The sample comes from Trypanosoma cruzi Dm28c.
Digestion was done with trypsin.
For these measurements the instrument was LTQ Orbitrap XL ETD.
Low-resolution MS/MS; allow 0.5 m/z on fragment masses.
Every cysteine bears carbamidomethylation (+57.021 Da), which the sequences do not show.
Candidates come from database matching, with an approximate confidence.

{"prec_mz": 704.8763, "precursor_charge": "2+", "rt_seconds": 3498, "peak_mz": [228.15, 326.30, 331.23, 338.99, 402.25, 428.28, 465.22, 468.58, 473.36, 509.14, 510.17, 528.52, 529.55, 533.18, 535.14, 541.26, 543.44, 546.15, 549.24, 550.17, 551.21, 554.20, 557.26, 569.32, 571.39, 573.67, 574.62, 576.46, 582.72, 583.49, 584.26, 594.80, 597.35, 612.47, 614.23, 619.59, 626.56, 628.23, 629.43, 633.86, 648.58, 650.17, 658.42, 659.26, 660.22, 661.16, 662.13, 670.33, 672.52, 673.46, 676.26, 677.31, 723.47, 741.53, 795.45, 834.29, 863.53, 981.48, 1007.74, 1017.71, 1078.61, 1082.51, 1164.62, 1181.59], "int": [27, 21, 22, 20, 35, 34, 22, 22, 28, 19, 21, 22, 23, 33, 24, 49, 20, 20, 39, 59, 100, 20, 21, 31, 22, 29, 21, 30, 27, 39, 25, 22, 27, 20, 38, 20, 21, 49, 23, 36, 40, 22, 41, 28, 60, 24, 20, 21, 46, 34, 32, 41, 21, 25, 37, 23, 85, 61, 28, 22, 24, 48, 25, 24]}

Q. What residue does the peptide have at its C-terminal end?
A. K (lysine).

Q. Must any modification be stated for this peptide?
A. Negative.

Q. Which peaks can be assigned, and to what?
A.
mz,ion
228.15,b2
331.23,y3
402.25,y4
428.28,b4
549.24,y5
597.35,b6-NH3
614.23,b6
648.58,y12++
795.45,y7
981.48,y9
1078.61,b10
1082.51,y10
1164.62,y11-NH3
1181.59,y11

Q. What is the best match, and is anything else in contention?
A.
  LNVTDAVFFAPSK (99%)